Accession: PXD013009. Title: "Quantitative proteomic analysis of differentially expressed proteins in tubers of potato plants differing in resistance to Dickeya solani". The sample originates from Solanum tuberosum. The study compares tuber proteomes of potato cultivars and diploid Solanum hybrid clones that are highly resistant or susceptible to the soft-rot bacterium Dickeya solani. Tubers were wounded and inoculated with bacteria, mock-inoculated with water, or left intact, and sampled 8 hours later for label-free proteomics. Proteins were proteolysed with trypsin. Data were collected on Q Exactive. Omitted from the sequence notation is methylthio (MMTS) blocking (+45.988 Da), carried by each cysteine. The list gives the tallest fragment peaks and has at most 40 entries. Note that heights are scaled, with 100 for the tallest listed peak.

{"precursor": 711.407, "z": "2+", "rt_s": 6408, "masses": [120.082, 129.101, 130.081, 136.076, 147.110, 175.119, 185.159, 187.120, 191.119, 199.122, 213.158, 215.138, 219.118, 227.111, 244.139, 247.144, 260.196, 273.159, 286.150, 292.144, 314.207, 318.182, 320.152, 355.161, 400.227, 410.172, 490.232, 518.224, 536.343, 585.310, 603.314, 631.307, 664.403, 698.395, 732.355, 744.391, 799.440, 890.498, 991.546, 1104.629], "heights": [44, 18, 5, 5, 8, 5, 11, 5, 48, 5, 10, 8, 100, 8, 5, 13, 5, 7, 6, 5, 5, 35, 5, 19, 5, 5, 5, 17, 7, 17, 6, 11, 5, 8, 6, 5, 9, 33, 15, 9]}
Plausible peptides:
1. AFVLTPEQYILK | 99%
Elemental formula: C69H108N14O18
Calculated mass: 1420.7966 Da
Explained intensity: 52%
Cleavages seen: 6 of 11
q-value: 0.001
Precursor neutral mass: 1420.799 Da
Peak assignments: a2 at 191.119, imm F at 120.082, b3 at 318.182, y7 at 890.498, int PEQ at 355.161, y1-H2O at 129.101, int PEQY at 518.224, y8 at 991.546, int PEQYI at 631.307, y9 at 1104.629, y4 at 536.343, imm Y at 136.076, y2 at 260.196, y5 at 664.403, int VLT at 314.207, int PEQYIL at 744.391
Probable second peptide in the scan: VFFDLTIGGAPAGR [z=2] - y1 at 175.119, b2 at 247.144, y4 at 400.227, y7 at 585.310, y8 at 698.395, y9 at 799.440